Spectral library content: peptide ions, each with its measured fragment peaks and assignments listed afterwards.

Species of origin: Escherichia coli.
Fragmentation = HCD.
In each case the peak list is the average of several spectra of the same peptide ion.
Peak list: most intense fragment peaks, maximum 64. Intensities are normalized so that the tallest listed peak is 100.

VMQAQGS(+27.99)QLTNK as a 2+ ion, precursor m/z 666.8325
m/z 101.071 intensité 75 (Imm-Q)
m/z 104.053 intensité 25 (Imm-M)
m/z 119.082 intensité 62
m/z 124.433 intensité 23
m/z 129.066 intensité 6
m/z 129.102 intensité 32 (y1-H2O)
m/z 130.086 intensité 8 (y1-NH3)
m/z 147.113 intensité 19 (y1)
m/z 149.074 intensité 6
m/z 155.082 intensité 8
m/z 155.118 intensité 75
m/z 172.108 intensité 9
m/z 182.092 intensité 6
m/z 183.076 intensité 7
m/z 195.076 intensité 20
m/z 203.121 intensité 100 (a2)
m/z 226.118 intensité 25
m/z 230.113 intensité 30
m/z 231.116 intensité 38 (b2)
m/z 260.106 intensité 32 (internal MQ)
m/z 261.156 intensité 22 (y2)
m/z 301.787 intensité 63
m/z 311.135 intensité 12
m/z 331.143 intensité 8 (internal MQA)
m/z 359.028 intensité 27
m/z 359.175 intensité 32 (b3)
m/z 362.203 intensité 23 (y3)
m/z 368.157 intensité 6
m/z 430.211 intensité 7 (b4)
m/z 775.394 intensité 55 (y7)
m/z 886.425 intensité 23 (y8-NH3)
m/z 903.451 intensité 22 (y8)
m/z 974.489 intensité 52 (y9)
m/z 1085.524 intensité 17 (y10-NH3)
m/z 1101.454 intensité 8
m/z 1102.444 intensité 29
m/z 1102.557 intensité 12 (y10)
Probability correct: 0.98